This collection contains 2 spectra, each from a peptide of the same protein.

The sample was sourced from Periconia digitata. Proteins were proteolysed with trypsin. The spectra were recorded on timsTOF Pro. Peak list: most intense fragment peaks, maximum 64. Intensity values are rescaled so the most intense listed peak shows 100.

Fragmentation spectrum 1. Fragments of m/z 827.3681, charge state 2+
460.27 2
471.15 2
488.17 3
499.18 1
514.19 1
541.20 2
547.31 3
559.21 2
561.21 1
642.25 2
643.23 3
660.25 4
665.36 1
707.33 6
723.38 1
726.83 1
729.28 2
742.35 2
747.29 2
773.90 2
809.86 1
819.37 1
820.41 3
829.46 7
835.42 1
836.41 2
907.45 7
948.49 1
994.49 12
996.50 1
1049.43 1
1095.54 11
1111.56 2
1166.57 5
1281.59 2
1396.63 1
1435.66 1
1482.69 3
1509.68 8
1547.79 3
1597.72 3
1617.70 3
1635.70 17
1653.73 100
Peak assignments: 460.27 y4 | 471.15 b6-NH3 | 488.17 b6 | 541.20 b7-H2O | 547.31 y5 | 559.21 b7 | 642.25 b8-H2O | 643.23 b8-NH3 | 660.25 b8 | 707.33 y6 | 726.83 y14^2 | 729.28 b9-H2O | 747.29 b9 | 820.41 y7 | 907.45 y8 | 994.49 y9 | 1095.54 y10 | 1166.57 y11 | 1281.59 y12 | 1435.66 y14-NH3 | 1509.68 y15 | 1653.73 precursor
Candidate: GSGGNDATSSLC(cam)SALEK
Match probability: 99%

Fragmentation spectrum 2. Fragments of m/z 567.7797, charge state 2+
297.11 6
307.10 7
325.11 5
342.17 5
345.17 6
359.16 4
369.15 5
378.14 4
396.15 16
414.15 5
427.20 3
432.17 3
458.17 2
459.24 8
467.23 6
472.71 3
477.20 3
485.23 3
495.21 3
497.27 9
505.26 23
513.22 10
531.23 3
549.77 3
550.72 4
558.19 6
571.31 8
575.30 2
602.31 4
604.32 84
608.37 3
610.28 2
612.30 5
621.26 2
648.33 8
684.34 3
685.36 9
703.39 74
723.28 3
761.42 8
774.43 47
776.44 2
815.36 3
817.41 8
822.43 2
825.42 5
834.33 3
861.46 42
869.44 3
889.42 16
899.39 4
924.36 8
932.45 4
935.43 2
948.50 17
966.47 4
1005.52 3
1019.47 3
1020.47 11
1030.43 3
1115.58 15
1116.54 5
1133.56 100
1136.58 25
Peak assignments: 345.17 internal-SSAV | 414.15 b5-H2O | 432.17 b5 | 505.26 y5 | 513.22 b6-H2O | 531.23 b6 | 604.32 y6 | 612.30 b7-H2O | 703.39 y7 | 774.43 y8 | 861.46 y9 | 899.39 b10-H2O | 948.50 y10 | 1005.52 y11
Candidate: EGSSAVVESAAK
Match probability: 99%

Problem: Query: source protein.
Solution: Het-C-domain-containing protein (PDIGIT_LOCUS1108, A0A9W4XK51).

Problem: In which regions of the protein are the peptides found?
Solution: GSGGNDATSSLCSALEK (305-321), EGSSAVVESAAK (450-461).

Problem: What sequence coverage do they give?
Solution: Residues covered: 29; residues in the protein: 773; coverage: 4%.